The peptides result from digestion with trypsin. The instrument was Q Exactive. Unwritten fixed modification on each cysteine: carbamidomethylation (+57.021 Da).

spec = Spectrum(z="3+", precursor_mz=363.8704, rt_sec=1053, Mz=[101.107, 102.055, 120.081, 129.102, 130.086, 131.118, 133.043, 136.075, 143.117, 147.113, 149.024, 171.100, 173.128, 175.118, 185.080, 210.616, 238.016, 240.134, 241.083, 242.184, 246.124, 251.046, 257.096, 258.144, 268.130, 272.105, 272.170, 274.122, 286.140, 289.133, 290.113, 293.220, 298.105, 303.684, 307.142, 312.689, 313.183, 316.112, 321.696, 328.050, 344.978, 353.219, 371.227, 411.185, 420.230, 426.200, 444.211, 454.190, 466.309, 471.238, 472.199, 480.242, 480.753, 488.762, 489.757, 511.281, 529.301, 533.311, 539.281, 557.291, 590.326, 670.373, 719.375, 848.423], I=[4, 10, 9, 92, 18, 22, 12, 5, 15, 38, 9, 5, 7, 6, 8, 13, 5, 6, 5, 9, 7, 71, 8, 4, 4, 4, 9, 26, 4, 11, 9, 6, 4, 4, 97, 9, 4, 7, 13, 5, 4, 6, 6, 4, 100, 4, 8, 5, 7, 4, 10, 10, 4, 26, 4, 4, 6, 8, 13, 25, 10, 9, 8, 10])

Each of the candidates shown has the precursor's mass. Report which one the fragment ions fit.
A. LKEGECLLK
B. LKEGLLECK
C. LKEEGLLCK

Candidate C. Matched b and y ions by option: 8 for A, 7 for B and 13 for C.

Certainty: confident, 99%
Assigned peaks:
Imm-K 101.107
Imm-E 102.055
y1-H2O 129.102
y1-NH3 130.086
Imm-C(cam) 133.043
y1 147.113
y3 2+ 210.616
internal-KE-H2O 240.134
b2 242.184
internal-LC-CO 246.124
internal-KE 258.144
internal-LC 274.122
y2-H2O 289.133
y2-NH3 290.113
internal-EEG-H2O 298.105
y2 307.142
internal-EEG 316.112
b3-H2O 353.219
b3 371.227
y3 420.230
y8-NH3 2+ 480.242
y8 2+ 488.762
y4 533.311
b5-H2O 539.281
b5 557.291
y5 590.326
b6 670.373
y6 719.375
y7 848.423